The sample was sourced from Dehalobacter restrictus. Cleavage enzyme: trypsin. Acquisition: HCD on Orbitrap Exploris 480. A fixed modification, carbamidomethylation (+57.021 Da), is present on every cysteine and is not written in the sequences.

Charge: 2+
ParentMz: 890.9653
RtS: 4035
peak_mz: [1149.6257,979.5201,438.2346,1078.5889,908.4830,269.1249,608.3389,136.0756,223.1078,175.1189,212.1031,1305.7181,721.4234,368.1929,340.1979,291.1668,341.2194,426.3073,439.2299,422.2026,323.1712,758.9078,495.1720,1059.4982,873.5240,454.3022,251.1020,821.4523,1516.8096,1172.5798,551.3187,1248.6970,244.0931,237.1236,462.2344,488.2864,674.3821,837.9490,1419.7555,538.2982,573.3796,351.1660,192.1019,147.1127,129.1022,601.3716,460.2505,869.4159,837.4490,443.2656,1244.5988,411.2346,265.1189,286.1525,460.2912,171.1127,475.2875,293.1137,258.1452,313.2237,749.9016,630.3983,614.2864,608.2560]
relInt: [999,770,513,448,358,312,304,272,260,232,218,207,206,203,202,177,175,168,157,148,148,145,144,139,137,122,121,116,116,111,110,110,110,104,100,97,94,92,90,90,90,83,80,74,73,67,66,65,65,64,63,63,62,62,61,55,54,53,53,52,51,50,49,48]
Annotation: y1 = 175.1189, y4 = 460.2505, y6 = 674.3821, y7 = 821.4523, y8 = 908.4830, y9 = 979.5201, y10 = 1078.5889, y11 = 1149.6257, y12 = 1248.6970, y13 = 1305.7181, y14 = 1419.7555, y15 = 1516.8096, y15++ = 758.9078, b2 = 265.1189, y15-H2O++ = 749.9016, a2 = 237.1236, VA internal = 171.1127, PN internal = 212.1031, VAS internal = 258.1452, PNG internal = 269.1249, VAVA internal = 341.2194, PNGV internal = 368.1929, PNGVA internal = 439.2299, PNGVAV internal = 538.2982, imm. Y = 136.0756
Rank 1: YTPNGVAVASFTLAVDR, probability 0.99
Monoisotopic mass: 1779.9155 Da | Mass error: +0.3 ppm | Share of listed intensity explained: 54% | Organism: Dehalobacter restrictus | Precursor neutral mass: 1779.916 Da | Order not fixed by the main ion series: Y1-T2, T12-L13, A14-D16